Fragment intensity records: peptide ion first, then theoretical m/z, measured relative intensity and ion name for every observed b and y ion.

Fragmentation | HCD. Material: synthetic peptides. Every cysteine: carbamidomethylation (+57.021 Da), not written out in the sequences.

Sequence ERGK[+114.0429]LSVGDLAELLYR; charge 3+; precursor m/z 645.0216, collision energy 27
* 175.119 = 0.06 y1
* 338.182 = 0.15 y2
* 349.701 = 0.05 b5 2+
* 382.719 = 0.02 y6 2+
* 393.217 = 0.09 b6 2+
* 439.261 = 0.04 y7 2+
* 442.751 = 0.14 b7 2+
* 451.266 = 0.24 y3
* 471.262 = 0.07 b8 2+
* 528.775 = 0.28 b9 2+
* 564.350 = 0.32 y4
* 574.819 = 0.03 y10 2+
* 585.310 = 0.33 b4
* 620.836 = 0.21 b11 2+
* 685.357 = 0.17 b12 2+
* 693.393 = 0.74 y5
* 698.394 = 0.20 b5
* 741.899 = 0.08 b13 2+
* 764.430 = 1.00 y6
* 785.426 = 0.17 b6
* 798.441 = 0.04 b14 2+
* 877.514 = 0.22 y7
* 884.495 = 0.14 b7
* 941.516 = 0.08 b8
* 992.541 = 0.19 y8
* 1049.563 = 0.70 y9
* 1056.543 = 0.14 b9
* 1148.631 = 0.08 y10
* 1235.663 = 0.05 y11

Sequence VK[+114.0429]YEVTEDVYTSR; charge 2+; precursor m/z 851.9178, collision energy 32
* 175.119 = 0.04 y1
* 262.151 = 0.04 y2
* 342.214 = 0.11 b2
* 363.199 = 0.05 y3
* 505.277 = 0.07 b3
* 526.262 = 0.08 y4
* 625.330 = 0.20 y5
* 634.320 = 0.06 b4
* 733.388 = 0.01 b5
* 740.357 = 0.10 y6
* 802.384 = 0.04 y12 2+
* 869.400 = 0.11 y7
* 970.448 = 0.42 y8
* 1069.516 = 0.34 y9
* 1198.559 = 0.38 y10
* 1361.622 = 1.00 y11

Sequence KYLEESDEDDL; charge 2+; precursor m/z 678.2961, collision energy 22
* 132.102 = 0.37 y1
* 247.129 = 0.44 y2
* 292.166 = 0.06 b2
* 362.156 = 0.12 y3
* 405.250 = 0.24 b3
* 491.198 = 0.05 y4
* 497.722 = 0.08 b8 2+
* 534.292 = 0.26 b4
* 555.235 = 0.10 b9 2+
* 606.225 = 0.06 y5
* 612.749 = 0.64 b10 2+
* 663.335 = 0.36 b5
* 693.257 = 0.13 y6
* 750.367 = 0.14 b6
* 822.300 = 0.12 y7
* 865.394 = 0.19 b7
* 951.343 = 0.10 y8
* 994.436 = 0.39 b8
* 1064.427 = 0.04 y9
* 1109.463 = 0.58 b9
* 1224.490 = 1.00 b10

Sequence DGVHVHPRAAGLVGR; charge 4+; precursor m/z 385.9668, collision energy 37
* 173.056 = 0.04 b2
* 175.119 = 1.00 y1
* 232.140 = 0.81 y2
* 331.209 = 0.60 y3
* 400.248 = 0.05 y8 2+
* 409.183 = 0.16 b4
* 423.914 = 0.08 y12 3+
* 448.775 = 0.52 y9 2+
* 501.314 = 0.06 y5
* 517.304 = 0.43 y10 2+
* 520.773 = 0.07 b10 2+
* 549.284 = 0.09 b11 2+
* 566.839 = 0.36 y11 2+
* 572.352 = 0.08 y6
* 635.368 = 0.06 y12 2+
* 643.389 = 0.14 y7

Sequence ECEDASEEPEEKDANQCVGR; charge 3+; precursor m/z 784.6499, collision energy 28
* 175.119 = 0.01 y1
* 232.140 = 0.06 y2
* 290.081 = 0.16 b2
* 331.209 = 0.02 y3
* 419.123 = 0.04 b3
* 491.239 = 0.04 y4
* 524.254 = 0.05 y9 2+
* 534.150 = 0.01 b4
* 588.775 = 0.06 y10 2+
* 605.187 = 0.02 b5
* 619.298 = 0.01 y5
* 653.296 = 0.02 y11 2+
* 701.823 = 0.94 y12 2+
* 733.341 = 0.05 y6
* 766.344 = 0.29 y13 2+
* 804.378 = 0.05 y7
* 830.865 = 0.36 y14 2+
* 874.381 = 1.00 y15 2+
* 909.900 = 0.48 y16 2+
* 919.405 = 0.08 y8
* 967.413 = 0.60 y17 2+
* 1031.935 = 0.57 y18 2+
* 1047.500 = 0.04 y9
* 1111.950 = 0.01 y19 2+
* 1402.638 = 0.05 y12